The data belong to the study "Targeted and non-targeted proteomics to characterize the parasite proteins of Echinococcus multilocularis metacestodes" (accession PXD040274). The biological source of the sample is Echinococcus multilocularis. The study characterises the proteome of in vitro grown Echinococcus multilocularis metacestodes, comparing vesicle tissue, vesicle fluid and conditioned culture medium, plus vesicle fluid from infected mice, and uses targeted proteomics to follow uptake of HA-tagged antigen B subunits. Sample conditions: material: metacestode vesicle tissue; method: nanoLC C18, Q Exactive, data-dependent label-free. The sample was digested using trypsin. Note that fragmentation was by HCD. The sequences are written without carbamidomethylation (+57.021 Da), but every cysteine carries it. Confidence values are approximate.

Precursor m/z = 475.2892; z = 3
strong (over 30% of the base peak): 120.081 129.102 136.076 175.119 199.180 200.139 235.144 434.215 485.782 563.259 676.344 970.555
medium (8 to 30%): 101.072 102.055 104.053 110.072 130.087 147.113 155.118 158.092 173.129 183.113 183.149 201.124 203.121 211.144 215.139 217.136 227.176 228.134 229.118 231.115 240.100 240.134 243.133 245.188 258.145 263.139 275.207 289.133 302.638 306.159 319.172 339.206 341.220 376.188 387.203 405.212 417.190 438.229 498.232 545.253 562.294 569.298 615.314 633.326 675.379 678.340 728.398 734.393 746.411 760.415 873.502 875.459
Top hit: LINLPLENIEKK (prob. 99%)
PTMs: none
Molecular formula: C65H114N16O19
Error: +0.8 ppm
Backbone bonds with an ion: 7 of 11
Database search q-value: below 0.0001
Protein match: 26S proteasome non ATPase regulatory subunit (EmuJ_000736900, A0A068Y5K8)
Location: 350-361
Species: Echinococcus multilocularis
Order not shown by the fragments: E7-E10
Ion assignments: 102.055: immonium E, 129.102: y1-H2O, 130.087: y1-NH3, 147.113: y1, 199.180: a2, 227.176: b2, 275.207: y2, 341.220: b3, 485.782: y8++, 760.415: y6, 873.502: y7, 970.555: y8
Probable co-eluting peptide: EKVEFILEQMR/3 at m/z 474.59, with 175.119: y1, 258.145: b2, 306.159: y2, 434.215: y3, 563.259: y4, 633.326: b5, 676.344: y5, 746.411: b6